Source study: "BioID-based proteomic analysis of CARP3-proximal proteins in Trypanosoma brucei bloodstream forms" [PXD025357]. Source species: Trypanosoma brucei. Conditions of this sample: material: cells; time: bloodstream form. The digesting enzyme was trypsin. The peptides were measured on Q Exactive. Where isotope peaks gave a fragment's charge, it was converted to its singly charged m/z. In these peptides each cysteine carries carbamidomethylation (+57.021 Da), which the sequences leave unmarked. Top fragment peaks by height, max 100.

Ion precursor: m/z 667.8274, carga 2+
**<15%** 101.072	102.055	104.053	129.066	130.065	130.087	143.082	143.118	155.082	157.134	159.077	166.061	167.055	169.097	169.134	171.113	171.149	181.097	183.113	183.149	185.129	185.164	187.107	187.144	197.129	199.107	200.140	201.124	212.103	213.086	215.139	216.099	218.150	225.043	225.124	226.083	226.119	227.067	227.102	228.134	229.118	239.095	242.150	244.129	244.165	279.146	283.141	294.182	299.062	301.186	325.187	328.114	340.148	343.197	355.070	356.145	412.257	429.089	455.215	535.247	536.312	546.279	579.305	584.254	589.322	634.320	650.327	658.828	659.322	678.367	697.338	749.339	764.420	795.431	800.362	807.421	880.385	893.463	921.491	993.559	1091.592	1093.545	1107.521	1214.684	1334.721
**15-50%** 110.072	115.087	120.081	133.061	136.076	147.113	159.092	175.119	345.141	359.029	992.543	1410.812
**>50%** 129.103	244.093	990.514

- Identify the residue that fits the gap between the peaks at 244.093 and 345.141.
  The separation is 101.048, consistent with threonine (T) at residue mass 101.048.

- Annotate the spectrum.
  990.514 y8+ | 244.093 b2+ | 129.103 y1-H2O+ | 120.081 imm F | 147.113 y1+ | 345.141 b3+ | 893.463 y7+ | 227.067 b2-NH3+ | 130.087 y1-NH3+ | 584.254 internal PEEVE | 101.072 imm Q | 102.055 imm E | 658.828 prec-H2O++ | 455.215 internal PEEV | 697.338 internal PEEVEL | 294.182 y2+ | 226.083 b2-H2O+ | 764.420 y6+ | 216.099 a2+ | 328.114 b3-NH3+ | 356.145 internal PEE | 536.312 y4+

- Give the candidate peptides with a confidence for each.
  DQTPEEVELFK
ID confidence: secure

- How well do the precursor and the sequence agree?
  We calculate m/z 667.8274, so the error is +0.1 ppm.

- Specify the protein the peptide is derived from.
  Chaperone protein DNAJ, putative (Tb10.70.2160, Q38B97), residues 240 to 250.

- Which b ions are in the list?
  b2 and b3.

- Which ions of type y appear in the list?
  y1, y2, y4, y6, y7 and y8.